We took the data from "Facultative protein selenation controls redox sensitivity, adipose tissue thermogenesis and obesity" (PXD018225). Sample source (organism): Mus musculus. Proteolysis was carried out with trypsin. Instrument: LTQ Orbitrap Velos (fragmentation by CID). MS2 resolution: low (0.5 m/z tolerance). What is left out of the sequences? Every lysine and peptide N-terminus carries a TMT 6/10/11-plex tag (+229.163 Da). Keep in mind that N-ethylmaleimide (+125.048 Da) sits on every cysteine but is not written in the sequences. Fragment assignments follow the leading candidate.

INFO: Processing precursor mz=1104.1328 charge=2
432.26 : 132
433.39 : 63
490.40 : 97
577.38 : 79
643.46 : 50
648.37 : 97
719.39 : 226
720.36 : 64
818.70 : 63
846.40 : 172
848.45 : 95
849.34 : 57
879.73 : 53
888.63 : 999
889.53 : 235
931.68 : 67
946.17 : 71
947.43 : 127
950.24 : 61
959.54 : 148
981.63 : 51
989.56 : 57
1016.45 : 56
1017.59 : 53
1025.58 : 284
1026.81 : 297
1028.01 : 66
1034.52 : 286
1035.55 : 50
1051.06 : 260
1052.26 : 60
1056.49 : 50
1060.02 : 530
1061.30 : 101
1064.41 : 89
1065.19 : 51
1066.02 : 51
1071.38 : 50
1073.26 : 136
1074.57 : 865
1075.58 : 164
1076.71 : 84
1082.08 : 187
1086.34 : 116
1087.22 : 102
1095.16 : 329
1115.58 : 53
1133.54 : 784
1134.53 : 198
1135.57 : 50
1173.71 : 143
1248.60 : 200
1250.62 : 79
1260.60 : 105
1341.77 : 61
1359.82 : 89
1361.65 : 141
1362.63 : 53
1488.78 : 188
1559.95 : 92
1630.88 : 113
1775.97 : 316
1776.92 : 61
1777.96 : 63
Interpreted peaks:
m/z 432.26: b2
m/z 490.40: y3
m/z 577.38: y4
m/z 648.37: y5
m/z 719.39: y6
m/z 720.36: y6 iso1
m/z 846.40: b4
m/z 848.45: y7
m/z 849.34: y7 iso1
m/z 888.63: y14^2
m/z 931.68: a5
m/z 946.17: y15^2
m/z 947.43: y8
m/z 959.54: b5
m/z 1016.45: y9-H2O
m/z 1034.52: y9
m/z 1035.55: y9 iso1
m/z 1056.49: b6-H2O
m/z 1074.57: b6
m/z 1075.58: b6 iso1
m/z 1095.16: precursor-H2O^2
m/z 1115.58: y10-H2O
m/z 1133.54: y10
m/z 1134.53: y10 iso1
m/z 1173.71: b7
m/z 1248.60: y11
m/z 1260.60: b8
m/z 1341.77: b9-H2O
m/z 1359.82: b9
m/z 1361.65: y12
m/z 1362.63: y12 iso1
m/z 1488.78: b10
m/z 1559.95: b11
m/z 1630.88: b12
m/z 1775.97: y14
m/z 1776.92: y14 iso1
Proposed peptides:
1. SDGKIDVSVEAASGGK (secure)
Intensity explained: 67% | Bond coverage: 12 of 15 | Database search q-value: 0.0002 | Species: Mus musculus | Measured neutral mass: 2206.251 Da | Residues whose order the peaks leave open: G3-K4, G14-K16